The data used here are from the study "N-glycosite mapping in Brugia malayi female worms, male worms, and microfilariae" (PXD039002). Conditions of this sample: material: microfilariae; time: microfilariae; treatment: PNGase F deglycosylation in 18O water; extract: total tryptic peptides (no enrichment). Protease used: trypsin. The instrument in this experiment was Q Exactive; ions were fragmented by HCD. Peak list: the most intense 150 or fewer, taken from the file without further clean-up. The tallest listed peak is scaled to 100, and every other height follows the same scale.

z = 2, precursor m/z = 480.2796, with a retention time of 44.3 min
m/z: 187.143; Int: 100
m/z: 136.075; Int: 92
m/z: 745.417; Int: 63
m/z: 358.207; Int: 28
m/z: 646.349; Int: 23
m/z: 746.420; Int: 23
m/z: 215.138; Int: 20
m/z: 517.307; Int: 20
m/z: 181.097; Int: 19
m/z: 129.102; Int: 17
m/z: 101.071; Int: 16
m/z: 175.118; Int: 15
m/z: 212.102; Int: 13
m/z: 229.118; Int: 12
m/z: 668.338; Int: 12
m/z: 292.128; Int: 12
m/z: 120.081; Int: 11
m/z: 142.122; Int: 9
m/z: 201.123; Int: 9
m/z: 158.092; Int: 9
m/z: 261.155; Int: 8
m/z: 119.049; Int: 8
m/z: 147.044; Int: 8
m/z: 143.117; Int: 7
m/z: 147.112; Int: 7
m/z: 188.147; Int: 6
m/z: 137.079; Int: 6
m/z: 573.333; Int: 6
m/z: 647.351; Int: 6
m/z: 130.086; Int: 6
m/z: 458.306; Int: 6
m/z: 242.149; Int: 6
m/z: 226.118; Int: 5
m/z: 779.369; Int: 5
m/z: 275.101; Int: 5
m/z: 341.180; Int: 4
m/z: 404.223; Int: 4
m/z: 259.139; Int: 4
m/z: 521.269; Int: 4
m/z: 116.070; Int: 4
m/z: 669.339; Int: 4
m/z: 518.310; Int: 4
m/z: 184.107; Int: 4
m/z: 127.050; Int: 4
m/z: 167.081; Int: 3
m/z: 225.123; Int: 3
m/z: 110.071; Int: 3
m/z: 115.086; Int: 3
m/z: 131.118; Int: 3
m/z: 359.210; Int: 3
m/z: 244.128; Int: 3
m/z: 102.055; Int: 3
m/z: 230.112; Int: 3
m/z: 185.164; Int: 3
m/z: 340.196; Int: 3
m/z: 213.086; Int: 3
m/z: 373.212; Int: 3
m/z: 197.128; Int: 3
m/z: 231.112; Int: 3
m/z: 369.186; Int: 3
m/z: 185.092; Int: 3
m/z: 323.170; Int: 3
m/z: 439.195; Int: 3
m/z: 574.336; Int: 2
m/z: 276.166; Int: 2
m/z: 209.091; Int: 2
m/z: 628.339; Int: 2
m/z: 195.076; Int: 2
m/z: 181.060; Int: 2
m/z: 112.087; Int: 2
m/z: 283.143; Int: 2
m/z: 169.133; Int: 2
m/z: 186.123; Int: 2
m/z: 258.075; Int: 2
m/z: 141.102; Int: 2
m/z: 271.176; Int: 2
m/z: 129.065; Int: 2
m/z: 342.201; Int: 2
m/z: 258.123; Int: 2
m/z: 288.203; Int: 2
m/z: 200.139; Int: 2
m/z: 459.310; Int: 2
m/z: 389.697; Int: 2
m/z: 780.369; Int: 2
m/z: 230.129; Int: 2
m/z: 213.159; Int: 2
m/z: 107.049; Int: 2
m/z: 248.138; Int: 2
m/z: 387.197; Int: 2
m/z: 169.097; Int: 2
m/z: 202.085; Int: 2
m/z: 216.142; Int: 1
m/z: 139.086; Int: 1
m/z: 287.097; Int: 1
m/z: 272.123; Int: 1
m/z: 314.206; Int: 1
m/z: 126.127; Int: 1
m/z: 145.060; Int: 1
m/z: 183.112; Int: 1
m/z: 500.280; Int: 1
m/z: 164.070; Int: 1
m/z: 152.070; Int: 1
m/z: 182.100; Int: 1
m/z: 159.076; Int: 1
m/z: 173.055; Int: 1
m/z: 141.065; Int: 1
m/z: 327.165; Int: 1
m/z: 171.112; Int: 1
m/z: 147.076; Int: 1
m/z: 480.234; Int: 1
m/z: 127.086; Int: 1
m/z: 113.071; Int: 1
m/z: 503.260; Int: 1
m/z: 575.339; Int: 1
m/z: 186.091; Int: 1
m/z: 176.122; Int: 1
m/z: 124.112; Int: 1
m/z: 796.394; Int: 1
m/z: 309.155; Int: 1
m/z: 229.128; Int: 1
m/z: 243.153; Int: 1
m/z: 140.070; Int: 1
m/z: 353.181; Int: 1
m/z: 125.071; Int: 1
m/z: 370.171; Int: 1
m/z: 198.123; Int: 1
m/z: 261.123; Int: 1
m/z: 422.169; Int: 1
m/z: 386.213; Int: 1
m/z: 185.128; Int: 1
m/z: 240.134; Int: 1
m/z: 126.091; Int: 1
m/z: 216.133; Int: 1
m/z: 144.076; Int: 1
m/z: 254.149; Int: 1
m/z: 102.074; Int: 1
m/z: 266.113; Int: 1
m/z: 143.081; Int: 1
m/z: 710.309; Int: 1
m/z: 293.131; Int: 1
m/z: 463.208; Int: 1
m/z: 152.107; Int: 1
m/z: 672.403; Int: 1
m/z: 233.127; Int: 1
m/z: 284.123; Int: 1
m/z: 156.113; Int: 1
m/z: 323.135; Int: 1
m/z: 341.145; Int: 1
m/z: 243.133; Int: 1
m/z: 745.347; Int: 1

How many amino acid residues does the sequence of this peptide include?
The peptide is 8 residues long.

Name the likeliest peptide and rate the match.
- TIVELQTR, probability 99%

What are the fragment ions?
187.143 [a2+]; 745.417 [y6+]; 646.349 [y5+]; 746.420 [y6+ M+1]; 215.138 [b2+]; 517.307 [y4+]; 101.071 [immonium Q]; 175.118 [y1+]; 158.092 [y1-NH3+]; 188.147 [a2+ M+1]; 647.351 [y5+ M+1]; 404.223 [y3+]; 259.139 [y2-NH3+]; 518.310 [y4+ M+1]; 102.055 [immonium E]; 373.212 [y6++]; 197.128 [b2-H2O+]; 276.166 [y2+]; 628.339 [y5-H2O+]; 112.087 [immonium R-NH3]; 342.201 [int(IVE)]; 387.197 [y3-NH3+]; 216.142 [b2+ M+1]; 314.206 [b3+]; 500.280 [y4-NH3+]; 176.122 [y1+ M+1]; 386.213 [y3-H2O+]; 102.074 [immonium Q M+1]

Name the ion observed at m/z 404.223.
m/z 404.223 represents y3+, namely the last 3 residues (QTR), charge 1+.